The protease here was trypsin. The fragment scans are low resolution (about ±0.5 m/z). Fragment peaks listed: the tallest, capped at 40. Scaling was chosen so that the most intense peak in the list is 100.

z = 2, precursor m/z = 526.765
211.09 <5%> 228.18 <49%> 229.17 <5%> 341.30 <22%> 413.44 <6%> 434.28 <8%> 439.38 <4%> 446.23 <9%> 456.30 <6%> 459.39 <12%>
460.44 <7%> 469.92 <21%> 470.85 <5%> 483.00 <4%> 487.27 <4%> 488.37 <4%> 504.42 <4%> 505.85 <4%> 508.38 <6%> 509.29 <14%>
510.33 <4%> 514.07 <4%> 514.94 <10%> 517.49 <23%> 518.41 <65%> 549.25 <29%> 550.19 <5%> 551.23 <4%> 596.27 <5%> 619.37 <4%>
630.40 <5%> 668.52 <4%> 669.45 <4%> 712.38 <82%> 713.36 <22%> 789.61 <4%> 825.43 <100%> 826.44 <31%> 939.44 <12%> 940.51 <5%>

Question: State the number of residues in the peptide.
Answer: Residues: 9.

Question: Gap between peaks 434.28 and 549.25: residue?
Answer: The spacing of 114.97 matches aspartate (D), whose residue mass is 115.03.

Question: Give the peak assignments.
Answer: 434.28 = y4 | 549.25 = y5 +D | 712.38 = y6 +Y | 825.43 = y7 +I | 413.44 = y7²⁺ | 939.44 = y8 +N | 228.18 = b2 +IN | 341.30 = b3 +I | 504.42 = b4 +Y | 619.37 = b5 +D | 211.09 = b2-NH3 | 487.27 = b4-NH3 | 550.19 = y5+i | 713.36 = y6+i | 826.44 = y7+i | 940.51 = y8+i

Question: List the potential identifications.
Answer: INIYDGTEK
Certainty: 99%